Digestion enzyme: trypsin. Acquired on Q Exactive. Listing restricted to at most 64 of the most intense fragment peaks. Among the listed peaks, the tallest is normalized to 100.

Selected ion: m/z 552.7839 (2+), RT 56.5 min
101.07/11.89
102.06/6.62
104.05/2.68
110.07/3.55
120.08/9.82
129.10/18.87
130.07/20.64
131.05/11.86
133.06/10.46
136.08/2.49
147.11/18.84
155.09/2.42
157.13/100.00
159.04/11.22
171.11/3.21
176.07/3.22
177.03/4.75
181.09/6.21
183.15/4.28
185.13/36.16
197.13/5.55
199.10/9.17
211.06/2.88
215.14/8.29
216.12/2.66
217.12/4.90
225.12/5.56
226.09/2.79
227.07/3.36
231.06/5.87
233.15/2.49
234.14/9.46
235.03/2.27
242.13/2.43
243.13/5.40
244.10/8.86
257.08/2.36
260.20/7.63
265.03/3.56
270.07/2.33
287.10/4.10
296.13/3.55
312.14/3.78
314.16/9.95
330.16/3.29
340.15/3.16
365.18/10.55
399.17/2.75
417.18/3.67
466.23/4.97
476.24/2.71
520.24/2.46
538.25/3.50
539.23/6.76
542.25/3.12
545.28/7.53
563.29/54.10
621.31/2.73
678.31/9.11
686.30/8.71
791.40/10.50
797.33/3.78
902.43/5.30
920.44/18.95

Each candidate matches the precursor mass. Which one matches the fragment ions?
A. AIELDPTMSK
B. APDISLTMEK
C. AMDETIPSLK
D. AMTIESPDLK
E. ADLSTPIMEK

A, AIELDPTMSK. Matched fragment ions of the b and y series: 9 for A, 1 for B, 2 for C, 2 for D and 1 for E.

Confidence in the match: 0.99
Interpreted peaks:
104.05 immonium M
147.11 y1
157.13 a2
185.13 b2
215.14 int. IE-CO
217.12 y2-NH3
234.14 y2
243.13 int. IE
365.18 y3
417.18 int. PTMS
466.23 y4
545.28 y5-H2O
563.29 y5
678.31 y6
791.40 y7
902.43 y8-H2O
920.44 y8